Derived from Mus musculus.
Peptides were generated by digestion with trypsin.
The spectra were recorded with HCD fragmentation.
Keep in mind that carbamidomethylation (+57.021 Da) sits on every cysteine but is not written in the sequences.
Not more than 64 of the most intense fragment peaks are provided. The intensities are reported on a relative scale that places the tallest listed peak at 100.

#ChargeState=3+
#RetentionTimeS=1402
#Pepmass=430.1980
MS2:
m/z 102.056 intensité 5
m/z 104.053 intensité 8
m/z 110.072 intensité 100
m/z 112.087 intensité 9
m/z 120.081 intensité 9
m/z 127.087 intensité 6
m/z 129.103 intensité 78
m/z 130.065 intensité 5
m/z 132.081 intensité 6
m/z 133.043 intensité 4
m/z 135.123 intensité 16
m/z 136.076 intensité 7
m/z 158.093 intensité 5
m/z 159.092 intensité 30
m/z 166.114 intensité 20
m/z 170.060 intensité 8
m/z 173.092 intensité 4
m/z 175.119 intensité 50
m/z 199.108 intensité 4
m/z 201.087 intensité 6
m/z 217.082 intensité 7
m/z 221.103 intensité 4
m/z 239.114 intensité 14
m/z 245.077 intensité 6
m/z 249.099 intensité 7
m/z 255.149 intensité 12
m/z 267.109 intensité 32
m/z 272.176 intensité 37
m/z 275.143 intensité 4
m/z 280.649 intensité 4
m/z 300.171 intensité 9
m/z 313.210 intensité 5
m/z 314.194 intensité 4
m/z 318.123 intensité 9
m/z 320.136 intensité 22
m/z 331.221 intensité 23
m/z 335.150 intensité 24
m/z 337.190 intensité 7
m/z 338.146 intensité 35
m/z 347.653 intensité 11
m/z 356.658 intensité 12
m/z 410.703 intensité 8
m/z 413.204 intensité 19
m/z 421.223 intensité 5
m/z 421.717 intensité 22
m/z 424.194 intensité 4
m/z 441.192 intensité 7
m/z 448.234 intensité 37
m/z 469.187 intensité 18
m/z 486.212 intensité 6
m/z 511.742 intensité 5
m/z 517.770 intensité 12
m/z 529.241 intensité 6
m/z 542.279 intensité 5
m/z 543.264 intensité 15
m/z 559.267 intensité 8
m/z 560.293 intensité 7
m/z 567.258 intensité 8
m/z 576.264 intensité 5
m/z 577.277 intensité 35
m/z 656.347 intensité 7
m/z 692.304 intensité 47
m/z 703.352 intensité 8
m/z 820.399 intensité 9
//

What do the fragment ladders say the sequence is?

For the precursor at m/z 430.1980 in charge state 3+, the neutral mass is 1287.572 Da.

y series (read from the C-terminus; start 19.018, water plus a proton):
y1 175.119: +156.101 = R
y2 335.150: +160.031 = C(+57.02)
y3 448.234: +113.084 = L/I
y4 577.277: +129.043 = E
y5 692.304: +115.027 = D
y6 820.399: +128.095 = K
Intact peptide (MH+) less the final y ion: 468.18 = a stretch that the mass alone does not identify

The b ions, taken from the N-terminus, build up from a proton (1.007):
b2 267.109: +266.102 = a gap that may be E + H (this step gives no order)
b3 338.146: +71.037 = A
b4 469.187: +131.041 = M

Reading, N- to C-terminus: (266.102 Da)AMKDELCR (unresolved stretches are given as masses). Leu and Ile weigh the same, so both are written L.

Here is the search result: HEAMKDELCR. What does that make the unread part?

HE accounts for the 266.102 gap (calc. 266.102).
The peptide's calculated mass is 1287.570 Da.

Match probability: 0.99
Matched peaks: 110.072 = imm H; 175.119 = y1; 692.304 = y5; 448.234 = y3; 338.146 = b3; 577.277 = y4; 267.109 = b2; 335.150 = y2; 320.136 = b3-H2O; 469.187 = b4; 239.114 = a2; 356.658 = b6++; 347.653 = b6-H2O++; 820.399 = y6; 318.123 = y2-NH3; 112.087 = imm R-NH3; 567.258 = y9-H2O++; 559.267 = y4-H2O; 104.053 = imm M; 410.703 = y6++; 249.099 = b2-H2O; 441.192 = a4; 217.082 = internal DE-CO; 245.077 = internal DE; 201.087 = internal EA; 102.056 = imm E; 158.093 = y1-NH3; 576.264 = y9++; 511.742 = y8++; 424.194 = precursor-H2O+++; 173.092 = internal EA-CO; 133.043 = imm C(cam)